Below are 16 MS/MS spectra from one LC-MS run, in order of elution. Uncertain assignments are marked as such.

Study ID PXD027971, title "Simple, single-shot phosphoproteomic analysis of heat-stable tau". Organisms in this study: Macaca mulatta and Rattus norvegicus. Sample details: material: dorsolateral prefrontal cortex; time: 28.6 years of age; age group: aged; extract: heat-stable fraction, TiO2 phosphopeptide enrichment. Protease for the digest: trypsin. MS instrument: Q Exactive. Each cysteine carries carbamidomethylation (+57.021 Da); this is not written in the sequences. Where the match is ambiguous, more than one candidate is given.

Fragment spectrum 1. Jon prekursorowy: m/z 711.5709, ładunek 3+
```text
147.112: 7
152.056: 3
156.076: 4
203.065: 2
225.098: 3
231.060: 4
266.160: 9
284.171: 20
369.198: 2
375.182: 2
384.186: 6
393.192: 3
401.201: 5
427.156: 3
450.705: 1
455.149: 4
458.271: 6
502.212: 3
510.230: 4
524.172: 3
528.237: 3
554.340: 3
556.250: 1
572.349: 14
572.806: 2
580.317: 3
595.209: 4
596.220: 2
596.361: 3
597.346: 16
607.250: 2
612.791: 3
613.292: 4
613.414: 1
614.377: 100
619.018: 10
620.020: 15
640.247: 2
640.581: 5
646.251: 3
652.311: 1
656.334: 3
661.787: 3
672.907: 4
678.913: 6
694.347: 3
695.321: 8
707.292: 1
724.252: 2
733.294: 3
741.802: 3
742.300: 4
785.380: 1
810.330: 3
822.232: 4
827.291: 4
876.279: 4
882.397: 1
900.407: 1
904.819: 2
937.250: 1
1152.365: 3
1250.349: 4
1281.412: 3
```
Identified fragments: 147.112 = y1; 203.065 = a2; 231.060 = b2; 266.160 = y2-H2O; 284.171 = y2; 384.186 = y6-H2O²⁺; 393.192 = y6²⁺; 427.156 = a4; 450.705 = y7²⁺; 455.149 = b4; 502.212 = int EDEK; 510.230 = y4-H2O; 524.172 = b5-H3PO4; 528.237 = y4; 595.209 = b6-H3PO4; 607.250 = y10-H3PO4²⁺; 656.334 = y5; 678.913 = prec-H3PO4³⁺; 707.292 = y12-H3PO4²⁺; 724.252 = b7-H3PO4; 785.380 = y6; 822.232 = b7; 876.279 = b15-H3PO4²⁺; 882.397 = y7-H2O; 900.407 = y7; 937.250 = b8; 1250.349 = b11-H3PO4
Proposed sequence: DDSHS[+79.9663]AEDS[+79.9663]EDEKEDHK
Confidence in the match: probable, 85%
Competing matches: DDS[+79.9663]HSAEDS[+79.9663]EDEKEDHK, outside chance, 10%
Localization is not certain.
Theoretical neutral mass: 2131.6893 Da
Stretches of unproven order: S3-H4, S5-E7, S9-E10, E14-D15

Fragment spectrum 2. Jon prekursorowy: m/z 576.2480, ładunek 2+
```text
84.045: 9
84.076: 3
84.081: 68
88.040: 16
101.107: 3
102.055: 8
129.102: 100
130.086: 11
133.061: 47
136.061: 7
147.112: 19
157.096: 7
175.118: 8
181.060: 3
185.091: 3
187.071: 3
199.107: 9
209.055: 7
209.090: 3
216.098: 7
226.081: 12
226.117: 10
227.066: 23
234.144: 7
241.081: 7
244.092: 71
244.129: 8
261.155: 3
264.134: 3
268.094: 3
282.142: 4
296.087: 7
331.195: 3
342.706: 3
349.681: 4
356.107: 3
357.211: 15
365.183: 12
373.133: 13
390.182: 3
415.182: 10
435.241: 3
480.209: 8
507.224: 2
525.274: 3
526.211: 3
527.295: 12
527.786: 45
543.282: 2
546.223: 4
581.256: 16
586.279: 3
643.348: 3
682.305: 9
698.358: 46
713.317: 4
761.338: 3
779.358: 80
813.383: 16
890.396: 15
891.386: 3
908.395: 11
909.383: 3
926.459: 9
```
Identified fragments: 84.045 = imm. E-H2O; 84.081 = imm. K-NH3; 88.040 = a1; 101.107 = imm. K; 102.055 = imm. E; 129.102 = y1-H2O; 130.086 = y1-NH3; 147.112 = y1; 216.098 = a2; 226.081 = b2-H2O; 227.066 = b2-NH3; 234.144 = y2; 244.092 = b2; 356.107 = b3-NH3; 365.183 = y3; 373.133 = b3; 390.182 = y7²⁺; 415.182 = int PTTD; 480.209 = y4; 546.223 = int PTTDM; 581.256 = y5; 682.305 = y6; 761.338 = y7-H2O; 779.358 = y7; 890.396 = y8-H2O; 908.395 = y8
Proposed sequence: DQEPTTDMSK
Confidence in the match: secure, 99%
Theoretical neutral mass: 1150.4812 Da
Stretches of unproven order: D1-Q2

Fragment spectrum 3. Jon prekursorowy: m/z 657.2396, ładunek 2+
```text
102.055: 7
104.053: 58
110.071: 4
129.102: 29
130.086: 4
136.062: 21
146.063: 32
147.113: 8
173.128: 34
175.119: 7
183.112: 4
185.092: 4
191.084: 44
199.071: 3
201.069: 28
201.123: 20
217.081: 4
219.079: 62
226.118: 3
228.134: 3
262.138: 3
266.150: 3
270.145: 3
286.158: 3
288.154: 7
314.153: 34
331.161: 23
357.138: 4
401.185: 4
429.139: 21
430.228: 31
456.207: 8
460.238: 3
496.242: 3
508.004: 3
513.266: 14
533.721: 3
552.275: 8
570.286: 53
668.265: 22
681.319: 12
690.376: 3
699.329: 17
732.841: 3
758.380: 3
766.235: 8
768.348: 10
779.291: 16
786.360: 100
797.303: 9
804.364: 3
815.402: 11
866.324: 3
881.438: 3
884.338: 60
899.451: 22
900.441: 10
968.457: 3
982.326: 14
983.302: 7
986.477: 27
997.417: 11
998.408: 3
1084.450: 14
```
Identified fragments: 102.055 = imm. E; 104.053 = imm. M; 129.102 = y1-H2O; 130.086 = y1-NH3; 147.113 = y1; 173.128 = int SI-CO; 183.112 = int SI-H2O; 191.084 = a2; 199.071 = int SE-H2O; 201.069 = b2-H2O; 201.123 = int SI; 217.081 = int SE; 219.079 = b2; 262.138 = y2; 270.145 = int SIS-H2O; 288.154 = int SIS; 314.153 = b3-H2O; 331.161 = y3-H3PO4; 401.185 = b4-H2O; 429.139 = y3; 430.228 = y4-H3PO4; 668.265 = y6-H3PO4; 766.235 = y6; 797.303 = y7-H3PO4; 884.338 = y8-H3PO4; 982.326 = y8; 997.417 = y9-H3PO4; 1084.450 = y10-H3PO4
Proposed sequence: MSISEGT[+79.9663]VS[+79.9663]DK
Confidence in the match: probable, 90%
Competing matches: MSIS[+79.9663]EGTVS[+79.9663]DK, outside chance, 10%
Localization is not certain.
Theoretical neutral mass: 1312.4659 Da
Stretches of unproven order: M1-S2, S4-E5, G6-V8

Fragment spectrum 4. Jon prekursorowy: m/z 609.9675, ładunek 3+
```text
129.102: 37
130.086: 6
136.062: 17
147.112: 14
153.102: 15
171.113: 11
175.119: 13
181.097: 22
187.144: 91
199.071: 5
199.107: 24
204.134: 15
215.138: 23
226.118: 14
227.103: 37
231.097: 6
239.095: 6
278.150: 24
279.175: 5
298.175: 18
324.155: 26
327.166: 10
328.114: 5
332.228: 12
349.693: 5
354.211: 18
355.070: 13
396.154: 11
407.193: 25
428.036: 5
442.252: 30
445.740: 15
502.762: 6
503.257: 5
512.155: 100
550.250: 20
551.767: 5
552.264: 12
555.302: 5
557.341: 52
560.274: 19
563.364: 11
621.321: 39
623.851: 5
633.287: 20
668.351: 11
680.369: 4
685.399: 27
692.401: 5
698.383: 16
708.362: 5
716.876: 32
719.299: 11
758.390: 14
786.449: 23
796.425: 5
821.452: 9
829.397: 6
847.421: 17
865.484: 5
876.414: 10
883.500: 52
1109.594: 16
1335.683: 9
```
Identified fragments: 129.102 = y1-H2O; 130.086 = y1-NH3; 147.112 = y1; 171.113 = int PT-CO; 181.097 = int PT-H2O; 187.144 = a2; 199.107 = int PT; 204.134 = y2; 215.138 = b2; 226.118 = int PQ; 227.103 = int PE; 279.175 = y5²⁺; 298.175 = b3-H3PO4; 324.155 = int PPE; 327.166 = int PTGA; 332.228 = y3; 354.211 = int PQK; 396.154 = b3; 442.252 = y9²⁺; 550.250 = int PPEPE; 555.302 = y11²⁺; 557.341 = y5; 621.321 = b6-H3PO4; 668.351 = y13²⁺; 685.399 = y7; 708.362 = y14-NH3²⁺; 716.876 = y14²⁺; 719.299 = b6; 758.390 = y15-H3PO4²⁺; 786.449 = y8; 847.421 = b8-H3PO4; 865.484 = y9-H2O; 883.500 = y9; 1109.594 = y11; 1335.683 = y13
Proposed sequence: TIT[+79.9663]PPEPEPTGAPQKGK
Confidence in the match: secure, 99%
Theoretical neutral mass: 1826.8815 Da
Stretches of unproven order: T1-I2, P5-E6, P7-E8, G11-A12, P13-Q14

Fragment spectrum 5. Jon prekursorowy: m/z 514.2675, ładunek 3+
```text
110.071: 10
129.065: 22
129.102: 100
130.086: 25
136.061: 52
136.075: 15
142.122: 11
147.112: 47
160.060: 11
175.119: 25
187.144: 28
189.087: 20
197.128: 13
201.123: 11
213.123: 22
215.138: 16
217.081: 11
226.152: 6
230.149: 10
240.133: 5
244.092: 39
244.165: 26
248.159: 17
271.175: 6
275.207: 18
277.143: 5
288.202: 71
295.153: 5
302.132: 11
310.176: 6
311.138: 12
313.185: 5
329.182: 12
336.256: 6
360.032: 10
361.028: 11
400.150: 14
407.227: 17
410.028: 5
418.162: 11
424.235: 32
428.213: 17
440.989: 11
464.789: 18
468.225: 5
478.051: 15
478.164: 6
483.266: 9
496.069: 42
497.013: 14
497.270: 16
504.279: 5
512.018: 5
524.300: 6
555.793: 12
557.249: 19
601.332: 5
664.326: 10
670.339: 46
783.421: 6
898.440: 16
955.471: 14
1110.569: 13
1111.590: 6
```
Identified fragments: 129.102 = y1-H2O; 130.086 = y1-NH3; 136.075 = imm. Y; 147.112 = y1; 187.144 = a2; 197.128 = b2-H2O; 215.138 = b2; 230.149 = y2-H2O; 248.159 = y2; 524.300 = y4; 555.793 = y11²⁺; 1110.569 = y11
Proposed sequence: ITSEGGDGATKYITK
Confidence in the match: probable, 90%
Theoretical neutral mass: 1539.7781 Da
Stretches of unproven order: I1-T2, S3-E4, G5-K11, Y12-I13

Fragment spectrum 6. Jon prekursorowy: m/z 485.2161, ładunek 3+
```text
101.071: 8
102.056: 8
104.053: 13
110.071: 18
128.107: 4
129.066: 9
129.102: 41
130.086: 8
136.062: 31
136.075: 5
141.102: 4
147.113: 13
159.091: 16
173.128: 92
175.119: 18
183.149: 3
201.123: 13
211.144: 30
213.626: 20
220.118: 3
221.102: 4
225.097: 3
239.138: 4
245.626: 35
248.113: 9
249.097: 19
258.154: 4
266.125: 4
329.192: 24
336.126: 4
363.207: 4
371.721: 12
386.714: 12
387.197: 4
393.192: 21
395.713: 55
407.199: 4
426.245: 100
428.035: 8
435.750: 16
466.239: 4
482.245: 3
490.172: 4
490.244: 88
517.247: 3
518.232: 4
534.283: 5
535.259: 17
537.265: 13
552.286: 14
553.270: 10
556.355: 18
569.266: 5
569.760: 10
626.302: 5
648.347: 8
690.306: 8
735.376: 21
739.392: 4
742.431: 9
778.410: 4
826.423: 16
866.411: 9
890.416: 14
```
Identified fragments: 101.071 = imm. Q; 104.053 = imm. M; 110.071 = imm. H; 173.128 = a2; 175.119 = y1; 201.123 = b2; 213.626 = y4-CH4SO²⁺; 245.626 = y4²⁺; 258.154 = y2-CH4SO; 329.192 = y3-CH4SO; 393.192 = y3; 426.245 = y4-CH4SO; 466.239 = b4; 490.244 = y4; 535.259 = b5-H2O; 553.270 = b5; 648.347 = b6-H2O; 690.306 = y6-H3PO4; 735.376 = b7-H3PO4; 866.411 = b8-H3PO4; 890.416 = y8-H3PO4
Proposed sequence: SIQHSIS[+79.9663]MPAM[+15.9949]R
Confidence in the match: probable, 95%
Competing matches: SIQHS[+79.9663]ISMPAM[+15.9949]R, outside chance, 5%
Localization is not certain.
Theoretical neutral mass: 1452.6255 Da
Stretches of unproven order: S1-I2, Q3-H4, I6-M8, A10-M11

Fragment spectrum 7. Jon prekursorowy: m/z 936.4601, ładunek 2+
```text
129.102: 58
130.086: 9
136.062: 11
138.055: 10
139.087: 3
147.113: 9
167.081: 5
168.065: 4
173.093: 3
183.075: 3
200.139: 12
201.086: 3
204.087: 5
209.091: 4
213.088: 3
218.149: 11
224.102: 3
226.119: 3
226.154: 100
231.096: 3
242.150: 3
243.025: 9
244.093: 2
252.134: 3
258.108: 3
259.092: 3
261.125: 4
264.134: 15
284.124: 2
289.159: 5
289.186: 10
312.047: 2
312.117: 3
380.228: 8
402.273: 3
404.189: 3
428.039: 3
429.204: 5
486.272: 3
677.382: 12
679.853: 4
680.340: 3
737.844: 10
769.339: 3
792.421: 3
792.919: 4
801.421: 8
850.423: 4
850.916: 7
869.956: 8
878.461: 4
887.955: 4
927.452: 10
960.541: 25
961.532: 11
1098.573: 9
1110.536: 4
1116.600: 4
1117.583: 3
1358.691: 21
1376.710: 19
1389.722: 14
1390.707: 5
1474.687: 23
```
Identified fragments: 129.102 = y1-H2O; 130.086 = y1-NH3; 147.113 = y1; 173.093 = b2; 200.139 = y2-H2O; 218.149 = y2; 242.150 = a3; 252.134 = b3-H2O; 289.186 = y3; 380.228 = b4-H2O; 402.273 = y4; 486.272 = int PKPY; 677.382 = y7; 737.844 = y14²⁺; 801.421 = y16-H3PO4²⁺; 850.423 = y16²⁺; 927.452 = prec-H2O²⁺; 960.541 = y10; 1116.600 = y12-H3PO4; 1376.710 = y14-H3PO4; 1474.687 = y14
Proposed sequence: ATPKPYSS[+79.9663]PSVSSTLAAK
Confidence in the match: favoured, 70%
Competing matches: ATPKPYS[+79.9663]SPSVSSTLAAK, outside chance, 25%
Localization is not certain.

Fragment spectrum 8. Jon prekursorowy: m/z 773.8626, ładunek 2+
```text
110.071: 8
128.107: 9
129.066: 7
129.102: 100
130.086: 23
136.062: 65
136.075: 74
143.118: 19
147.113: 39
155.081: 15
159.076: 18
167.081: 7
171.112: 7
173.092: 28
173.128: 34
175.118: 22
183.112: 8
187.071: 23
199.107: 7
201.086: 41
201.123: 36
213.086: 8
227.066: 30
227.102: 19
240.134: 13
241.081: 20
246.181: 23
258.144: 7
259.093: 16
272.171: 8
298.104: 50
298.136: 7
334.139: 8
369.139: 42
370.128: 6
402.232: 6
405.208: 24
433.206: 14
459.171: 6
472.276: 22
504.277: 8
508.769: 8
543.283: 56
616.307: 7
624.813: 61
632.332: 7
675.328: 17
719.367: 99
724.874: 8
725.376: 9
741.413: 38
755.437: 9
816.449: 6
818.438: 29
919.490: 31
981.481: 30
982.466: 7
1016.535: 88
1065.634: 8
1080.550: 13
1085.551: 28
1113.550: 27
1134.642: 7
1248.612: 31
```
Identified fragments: 136.075 = imm. Y; 171.112 = int PT-CO; 173.128 = a2; 175.118 = y1; 183.112 = b2-H2O; 199.107 = int PT; 201.123 = b2; 405.208 = y3; 433.206 = b4-H3PO4; 504.277 = y4; 508.769 = y9²⁺; 543.283 = y10-H3PO4²⁺; 624.813 = y11-H3PO4²⁺; 632.332 = y5; 719.367 = y6; 724.874 = prec-H3PO4²⁺; 725.376 = prec-H3PO4²⁺ 13C; 818.438 = y7; 919.490 = y8; 1016.535 = y9; 1085.551 = y10-H3PO4; 1248.612 = y11-H3PO4
Proposed sequence: VTYS[+79.9663]PTVSQVTER
Confidence in the match: secure, 99%
Theoretical neutral mass: 1545.7076 Da
Stretches of unproven order: V1-T2, Y3-S4, T11-E12

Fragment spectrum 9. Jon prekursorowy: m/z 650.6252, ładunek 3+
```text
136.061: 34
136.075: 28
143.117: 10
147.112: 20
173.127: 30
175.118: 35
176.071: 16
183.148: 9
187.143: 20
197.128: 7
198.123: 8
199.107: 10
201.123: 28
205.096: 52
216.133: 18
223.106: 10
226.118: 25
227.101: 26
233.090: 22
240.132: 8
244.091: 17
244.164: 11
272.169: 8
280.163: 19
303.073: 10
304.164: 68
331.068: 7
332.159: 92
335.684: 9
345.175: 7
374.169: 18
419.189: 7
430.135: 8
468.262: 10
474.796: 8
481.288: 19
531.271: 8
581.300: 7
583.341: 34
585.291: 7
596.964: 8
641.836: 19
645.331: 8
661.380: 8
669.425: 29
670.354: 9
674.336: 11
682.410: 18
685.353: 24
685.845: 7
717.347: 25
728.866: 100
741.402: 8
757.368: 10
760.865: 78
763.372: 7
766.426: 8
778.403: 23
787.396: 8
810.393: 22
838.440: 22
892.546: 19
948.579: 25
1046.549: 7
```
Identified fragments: 136.075 = imm. Y; 175.118 = y1; 226.118 = int APG; 233.090 = b2-H3PO4; 303.073 = a2; 331.068 = b2; 332.159 = b3-H3PO4; 419.189 = b4-H3PO4; 430.135 = b3; 468.262 = y4-NH3; 645.331 = y12²⁺; 685.353 = y14-CH4SO²⁺; 717.347 = y14²⁺; 728.866 = y15-CH4SO²⁺; 760.865 = y15²⁺; 766.426 = y8-NH3; 778.403 = y16-CH4SO²⁺; 810.393 = y16²⁺
Proposed sequence: S[+79.9663]YVSSGEM[+15.9949]MVGGLAPGRR
Confidence in the match: uncertain, 50%
Competing matches: S[+79.9663]YVSSGEMM[+15.9949]VGGLAPGRR, uncertain, 40%
Localization is not certain.
Protein: Glial fibrillary acidic protein (GFAP, A0A1D5QDR4)

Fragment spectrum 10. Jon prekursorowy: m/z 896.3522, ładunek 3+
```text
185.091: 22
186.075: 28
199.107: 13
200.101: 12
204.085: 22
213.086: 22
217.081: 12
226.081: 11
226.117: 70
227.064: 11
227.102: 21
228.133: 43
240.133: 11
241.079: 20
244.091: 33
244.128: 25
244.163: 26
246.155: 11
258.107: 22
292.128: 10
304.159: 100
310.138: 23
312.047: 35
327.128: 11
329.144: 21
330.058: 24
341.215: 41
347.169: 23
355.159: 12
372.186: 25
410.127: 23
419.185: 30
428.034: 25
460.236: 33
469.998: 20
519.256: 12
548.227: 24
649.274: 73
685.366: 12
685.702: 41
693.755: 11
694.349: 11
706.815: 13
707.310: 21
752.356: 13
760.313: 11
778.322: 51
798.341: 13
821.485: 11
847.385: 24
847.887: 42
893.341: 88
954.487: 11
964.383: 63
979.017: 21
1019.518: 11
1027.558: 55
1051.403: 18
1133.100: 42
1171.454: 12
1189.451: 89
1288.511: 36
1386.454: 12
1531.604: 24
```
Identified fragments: 226.117 = b3-H2O; 244.128 = b3; 304.159 = y2; 329.144 = int AQE; 347.169 = int QFA; 355.159 = b4-NH3; 372.186 = b4; 419.185 = y3; 519.256 = b5; 548.227 = y4; 649.274 = y5; 693.755 = y12-H3PO4²⁺; 760.313 = y6-H2O; 778.322 = y6; 847.385 = b8; 893.341 = y7; 964.383 = y8; 1051.403 = y9
Proposed sequence: GSVQFAQEIDQVS[+79.9663]S[+79.9663]SADETEDER
Confidence in the match: probable, 90%
Competing matches: GSVQFAQEIDQVS[+79.9663]SS[+79.9663]ADETEDER, outside chance, 5%
Localization is not certain.
Theoretical neutral mass: 2686.0321 Da
Stretches of unproven order: G1-V3, A6-E8, I9-S14, E22-R23

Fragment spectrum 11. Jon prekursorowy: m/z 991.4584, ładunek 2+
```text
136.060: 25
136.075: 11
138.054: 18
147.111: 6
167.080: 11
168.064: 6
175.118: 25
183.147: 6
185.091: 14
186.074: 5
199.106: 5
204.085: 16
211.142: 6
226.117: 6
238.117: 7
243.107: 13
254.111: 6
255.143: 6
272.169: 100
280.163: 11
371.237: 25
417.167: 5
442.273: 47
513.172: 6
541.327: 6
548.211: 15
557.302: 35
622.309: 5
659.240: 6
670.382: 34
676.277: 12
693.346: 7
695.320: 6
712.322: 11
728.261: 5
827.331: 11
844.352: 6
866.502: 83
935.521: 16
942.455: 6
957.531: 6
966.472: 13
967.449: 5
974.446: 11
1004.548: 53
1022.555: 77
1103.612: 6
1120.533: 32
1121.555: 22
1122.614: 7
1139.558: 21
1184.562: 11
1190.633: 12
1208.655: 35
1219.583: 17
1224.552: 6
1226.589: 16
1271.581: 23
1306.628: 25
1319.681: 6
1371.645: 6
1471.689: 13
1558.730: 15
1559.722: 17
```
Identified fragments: 175.118 = y1; 243.107 = int NQ; 255.143 = y2-NH3; 272.169 = y2; 371.237 = y3; 417.167 = int SSNQ; 442.273 = y4; 548.211 = b6; 557.302 = y5; 659.240 = b7-NH3; 670.382 = y6; 844.352 = b9-H2O; 866.502 = y8; 935.521 = y9-H3PO4; 942.455 = prec-H3PO4²⁺; 1022.555 = y10-H3PO4; 1120.533 = y10; 1208.655 = y12-H3PO4; 1306.628 = y12
Proposed sequence: AGMSSNQSVSS[+79.9663]PVLDAVPR
Confidence in the match: secure, 98%
Theoretical neutral mass: 1980.8976 Da
Stretches of unproven order: A1-N6, S8-V9, S10-S11, P12-V13

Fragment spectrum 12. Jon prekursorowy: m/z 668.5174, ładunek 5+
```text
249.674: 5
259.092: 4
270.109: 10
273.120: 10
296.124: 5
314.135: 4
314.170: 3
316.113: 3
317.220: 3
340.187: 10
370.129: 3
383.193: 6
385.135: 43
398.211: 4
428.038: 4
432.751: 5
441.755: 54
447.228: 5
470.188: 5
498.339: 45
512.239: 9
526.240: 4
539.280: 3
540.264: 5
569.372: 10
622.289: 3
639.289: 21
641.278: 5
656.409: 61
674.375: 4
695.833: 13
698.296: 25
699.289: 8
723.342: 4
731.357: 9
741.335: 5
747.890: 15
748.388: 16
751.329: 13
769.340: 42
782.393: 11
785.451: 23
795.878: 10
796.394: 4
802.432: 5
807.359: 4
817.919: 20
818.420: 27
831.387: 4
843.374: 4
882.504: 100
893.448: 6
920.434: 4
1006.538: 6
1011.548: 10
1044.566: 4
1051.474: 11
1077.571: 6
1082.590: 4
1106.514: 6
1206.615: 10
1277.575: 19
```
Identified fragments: 249.674 = y4²⁺; 259.092 = int EE; 270.109 = int PGD; 296.124 = int PES-H2O; 314.135 = int PES; 314.170 = int ELA; 316.113 = int EEG; 340.187 = int PEL; 383.193 = b4-H3PO4; 385.135 = int PGDD; 432.751 = y8-H2O²⁺; 441.755 = y8²⁺; 498.339 = y4; 512.239 = b5-H3PO4; 540.264 = int PELAE; 569.372 = y5; 641.278 = b6-H3PO4; 656.409 = y6; 698.296 = b7-H3PO4; 769.340 = b8-H3PO4; 785.451 = y7; 882.504 = y8; 1011.548 = y9; 1044.566 = y20²⁺; 1082.590 = y10
Proposed sequence: AS[+79.9663]LEEEGAPGDDPSGRPATPELAEPESAPILR
Confidence in the match: probable, 85%
Theoretical neutral mass: 3337.5351 Da
Stretches of unproven order: A1-D12, P13-L22, P29-R32

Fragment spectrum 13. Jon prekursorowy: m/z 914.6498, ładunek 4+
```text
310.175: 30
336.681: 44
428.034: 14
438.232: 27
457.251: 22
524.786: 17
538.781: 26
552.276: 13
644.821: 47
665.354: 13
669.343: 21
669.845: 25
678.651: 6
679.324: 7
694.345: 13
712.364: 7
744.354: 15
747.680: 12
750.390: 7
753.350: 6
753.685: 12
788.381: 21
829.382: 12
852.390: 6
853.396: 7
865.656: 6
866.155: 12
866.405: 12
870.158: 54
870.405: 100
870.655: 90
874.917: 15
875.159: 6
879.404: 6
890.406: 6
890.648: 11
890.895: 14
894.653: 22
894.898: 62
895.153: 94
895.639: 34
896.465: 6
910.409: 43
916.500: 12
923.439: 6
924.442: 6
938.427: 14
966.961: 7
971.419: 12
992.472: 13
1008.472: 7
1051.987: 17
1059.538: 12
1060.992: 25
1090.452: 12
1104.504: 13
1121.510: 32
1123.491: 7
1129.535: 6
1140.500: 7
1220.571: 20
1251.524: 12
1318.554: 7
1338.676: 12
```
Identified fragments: 310.175 = y2; 336.681 = b5²⁺; 438.232 = y4; 457.251 = b7²⁺; 538.781 = b8²⁺; 552.276 = y5; 644.821 = b10²⁺; 665.354 = y6; 679.324 = y12-H3PO4²⁺; 788.381 = b13²⁺; 896.465 = b7-NH3; 910.409 = b15²⁺; 923.439 = y8; 924.442 = y8 13C; 966.961 = b16²⁺; 992.472 = y9-H3PO4; 1008.472 = b17-H3PO4²⁺; 1051.987 = b18-H3PO4²⁺; 1059.538 = b8-NH3; 1090.452 = y9; 1121.510 = y10-H3PO4; 1220.571 = y11-H3PO4; 1318.554 = y11
Proposed sequence: FRRPDIQYPDATDEDIT[+79.9663]SHVES[+79.9663]EELNGAYK
Confidence in the match: favoured, 65%
Competing matches: FRRPDIQYPDATDEDITS[+79.9663]HVES[+79.9663]EELNGAYK, outside chance, 30%
Localization is not certain.
Protein: Osteopontin isoform a (SPP1, F7F5M6)

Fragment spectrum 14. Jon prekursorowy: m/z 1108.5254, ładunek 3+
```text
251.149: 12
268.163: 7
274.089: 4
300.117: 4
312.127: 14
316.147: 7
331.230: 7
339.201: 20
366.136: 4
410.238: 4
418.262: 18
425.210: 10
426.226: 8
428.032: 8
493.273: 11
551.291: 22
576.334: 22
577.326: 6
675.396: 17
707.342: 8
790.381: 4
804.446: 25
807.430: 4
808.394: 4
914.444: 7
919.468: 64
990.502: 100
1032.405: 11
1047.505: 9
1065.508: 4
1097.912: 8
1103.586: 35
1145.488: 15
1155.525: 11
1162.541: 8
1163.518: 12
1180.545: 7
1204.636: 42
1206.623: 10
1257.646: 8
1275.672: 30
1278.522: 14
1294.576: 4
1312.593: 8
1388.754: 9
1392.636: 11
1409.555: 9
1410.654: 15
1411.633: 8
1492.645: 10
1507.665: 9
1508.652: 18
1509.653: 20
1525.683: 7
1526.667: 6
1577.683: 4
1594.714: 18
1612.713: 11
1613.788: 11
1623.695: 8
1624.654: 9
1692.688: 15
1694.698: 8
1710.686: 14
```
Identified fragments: 251.149 = b2; 300.117 = int DSP; 316.147 = int SID; 331.230 = y3; 339.201 = int PQL; 410.238 = int PQLA; 418.262 = y4; 551.291 = b5; 576.334 = y6; 675.396 = y7; 707.342 = b7-H3PO4; 804.446 = y8; 807.430 = y16²⁺; 808.394 = b8-H3PO4; 919.468 = y9; 990.502 = y10; 1032.405 = b10-H2O; 1065.508 = b11-H3PO4; 1103.586 = y11; 1145.488 = b11-H2O; 1163.518 = b11; 1180.545 = b12-H3PO4; 1204.636 = y12; 1257.646 = y13-H2O; 1275.672 = y13; 1278.522 = b12; 1388.754 = y14; 1409.555 = b13; 1410.654 = b14-H3PO4; 1508.652 = b14; 1509.653 = b14 13C; 1525.683 = b15-H3PO4; 1612.713 = b16-H3PO4; 1623.695 = b15; 1692.688 = b16-H2O; 1710.686 = b16
Proposed sequence: HLSNVS[+79.9663]STGSIDMVDSPQLATLADEVSASLAK
Confidence in the match: uncertain, 40%
Competing matches: HLSNVSS[+79.9663]TGSIDMVDSPQLATLADEVSASLAK, outside chance, 35%; HLSNVSST[+79.9663]GSIDMVDSPQLATLADEVSASLAK, outside chance, 15%
Localization is not certain.

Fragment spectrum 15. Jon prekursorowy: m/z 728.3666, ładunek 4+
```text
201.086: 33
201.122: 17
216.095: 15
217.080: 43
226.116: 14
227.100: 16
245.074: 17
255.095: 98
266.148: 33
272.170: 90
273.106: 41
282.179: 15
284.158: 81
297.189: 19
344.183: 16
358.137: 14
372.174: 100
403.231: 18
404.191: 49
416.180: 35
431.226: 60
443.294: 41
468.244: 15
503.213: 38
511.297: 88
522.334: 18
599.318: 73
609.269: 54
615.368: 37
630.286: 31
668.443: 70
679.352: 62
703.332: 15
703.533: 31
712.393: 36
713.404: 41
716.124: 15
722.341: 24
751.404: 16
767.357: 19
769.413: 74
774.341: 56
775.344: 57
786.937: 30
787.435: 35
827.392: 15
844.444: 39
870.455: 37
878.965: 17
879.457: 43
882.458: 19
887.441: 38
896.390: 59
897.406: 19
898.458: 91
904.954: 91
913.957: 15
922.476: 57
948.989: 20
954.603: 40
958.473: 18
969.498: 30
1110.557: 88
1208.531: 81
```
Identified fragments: 266.148 = b3-H2O; 282.179 = int PAL; 284.158 = b3; 297.189 = int AKP; 403.231 = a4; 431.226 = b4; 443.294 = y4; 468.244 = int PALGE; 522.334 = int PKPAK; 599.318 = b6; 615.368 = y11²⁺; 668.443 = y6; 712.393 = b7; 751.404 = b8-H2O; 769.413 = b8; 786.937 = y14²⁺; 787.435 = y14²⁺ 13C; 827.392 = y23³⁺; 844.444 = y15²⁺; 878.965 = y16-H3PO4²⁺; 898.458 = b9; 922.476 = y17-H3PO4²⁺; 954.603 = y9; 969.498 = b10
Proposed sequence: SPVFPALGEASS[+79.9663]DDDLFQSAKPKPAKK
Confidence in the match: favoured, 70%
Competing matches: SPVFPALGEAS[+79.9663]SDDDLFQSAKPKPAKK, outside chance, 20%
Localization is not certain.

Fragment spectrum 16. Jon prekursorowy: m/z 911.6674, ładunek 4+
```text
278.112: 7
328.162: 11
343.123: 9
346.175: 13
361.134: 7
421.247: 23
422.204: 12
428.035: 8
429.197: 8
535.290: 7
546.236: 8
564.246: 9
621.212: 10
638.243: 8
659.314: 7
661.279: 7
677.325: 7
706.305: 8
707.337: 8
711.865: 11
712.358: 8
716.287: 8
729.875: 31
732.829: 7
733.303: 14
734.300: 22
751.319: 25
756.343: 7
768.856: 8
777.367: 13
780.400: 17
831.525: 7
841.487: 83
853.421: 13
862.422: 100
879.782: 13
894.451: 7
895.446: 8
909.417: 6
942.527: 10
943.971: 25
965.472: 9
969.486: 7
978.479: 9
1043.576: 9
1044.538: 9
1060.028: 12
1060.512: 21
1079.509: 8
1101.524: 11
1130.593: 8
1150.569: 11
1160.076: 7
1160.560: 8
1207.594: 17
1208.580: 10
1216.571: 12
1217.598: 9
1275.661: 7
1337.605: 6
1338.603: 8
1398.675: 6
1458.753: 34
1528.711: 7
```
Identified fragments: 278.112 = int YN; 328.162 = int PTF-H2O; 343.123 = b4-H2O; 346.175 = int PTF; 361.134 = b4; 421.247 = y8²⁺; 429.197 = int PTET; 564.246 = int PTFMS; 621.212 = b6-NH3; 638.243 = b6; 677.325 = int PTFMSL; 729.875 = y15²⁺; 733.303 = b7-H2O; 734.300 = b7-NH3; 751.319 = b7; 777.367 = y22³⁺; 780.400 = y16²⁺; 841.487 = y8; 895.446 = y18²⁺; 942.527 = y9; 943.971 = y19²⁺; 978.479 = y20-H3PO4²⁺; 1043.576 = y10; 1060.028 = y21-H3PO4²⁺; 1130.593 = y11; 1160.076 = y23-H3PO4²⁺; 1458.753 = y15
Proposed sequence: SGSEYNLPTFMSLYS[+79.9663]PTETPSGSSTTPSSGRPLK
Confidence in the match: probable, 90%
Theoretical neutral mass: 3642.6437 Da
Stretches of unproven order: S1-E4, Y5-N6, P8-S12, L13-S15, T17-E18, P20-S23, P27-K34